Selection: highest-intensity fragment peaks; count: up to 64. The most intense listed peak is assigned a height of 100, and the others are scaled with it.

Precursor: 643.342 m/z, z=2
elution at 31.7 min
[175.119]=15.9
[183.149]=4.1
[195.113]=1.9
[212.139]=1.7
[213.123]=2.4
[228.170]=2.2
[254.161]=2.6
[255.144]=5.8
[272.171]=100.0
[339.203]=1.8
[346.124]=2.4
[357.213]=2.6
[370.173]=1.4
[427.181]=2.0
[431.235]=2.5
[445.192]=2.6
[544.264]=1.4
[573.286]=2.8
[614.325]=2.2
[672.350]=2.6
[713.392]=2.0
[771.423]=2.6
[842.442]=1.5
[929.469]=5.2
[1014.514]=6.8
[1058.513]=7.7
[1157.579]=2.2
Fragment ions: 272.171 (y(2)); 175.119 (y(1)); 1058.513 (y(9)); 1014.514 (b(9)); 255.144 (y(2)-17); 929.469 (y(8)); 573.286 (b(5)); 672.350 (b(6)); 445.192 (int VESE); 771.423 (b(7)); 254.161 (y(2)-18); 357.213 (b(3)); 346.124 (int ESE); 614.325 (y(5)); 228.170 (b(2)); 1157.579 (y(10)); 713.392 (y(6)); 339.203 (b(3)-18); 842.442 (y(7)); 370.173 (y(3)-17)
Possible identities:
* KVESEVVQDPR: high
Formula: C54H92N16O20
Theoretical neutral mass: 1284.6674 Da
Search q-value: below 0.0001
Residues whose order the peaks leave open: Q8-D9

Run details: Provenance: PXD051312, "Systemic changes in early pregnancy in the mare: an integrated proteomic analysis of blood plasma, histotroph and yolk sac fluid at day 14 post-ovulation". The sample material stems from Equus caballus. The study examines systemic proteome changes in early equine pregnancy by comparing blood plasma from pregnant and non-pregnant Thoroughbred mares at day 14 after ovulation. Plasma results were aligned with proteomes of uterine fluid (histotroph) and conceptus yolk sac fluid from 14-day pregnant mares. Digestion protease: trypsin. The fragments were produced by HCD.